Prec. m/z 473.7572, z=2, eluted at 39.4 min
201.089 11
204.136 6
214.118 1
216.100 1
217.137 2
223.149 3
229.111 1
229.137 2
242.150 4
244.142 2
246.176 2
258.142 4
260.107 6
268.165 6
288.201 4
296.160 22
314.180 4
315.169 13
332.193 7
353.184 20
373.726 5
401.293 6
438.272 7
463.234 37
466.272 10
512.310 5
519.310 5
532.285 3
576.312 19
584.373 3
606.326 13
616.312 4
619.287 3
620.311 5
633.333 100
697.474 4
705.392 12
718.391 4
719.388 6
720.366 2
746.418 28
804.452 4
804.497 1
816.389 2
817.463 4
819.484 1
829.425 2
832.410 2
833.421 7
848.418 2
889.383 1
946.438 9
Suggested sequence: EALGLMQGK, probability 99%
PTMs: none
Formula: C40H71N11O13S
Calculated monoisotopic mass: 945.4954 Da
Matched intensity: 66%
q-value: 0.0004
Neutral mass: 945.500 Da
Peak identities: {"y2": 204.136, "y3": 332.193, "y4": 463.234, "y5": 576.312, "y6": 633.333, "y7": 746.418, "y8": 817.463, "b2": 201.089, "y3-NH3": 315.169, "y6-NH3": 616.312, "b3-H2O": 296.160, "b4-H2O": 353.184, "b5-H2O": 466.272, "int. ALG": 242.150, "int. MQ": 260.107}

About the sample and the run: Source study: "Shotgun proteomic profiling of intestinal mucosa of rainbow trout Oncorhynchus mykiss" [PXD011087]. In terms of species, the sample is from Oncorhynchus mykiss. The digest was prepared with trypsin. Tandem mass spectra were obtained on TripleTOF 5600.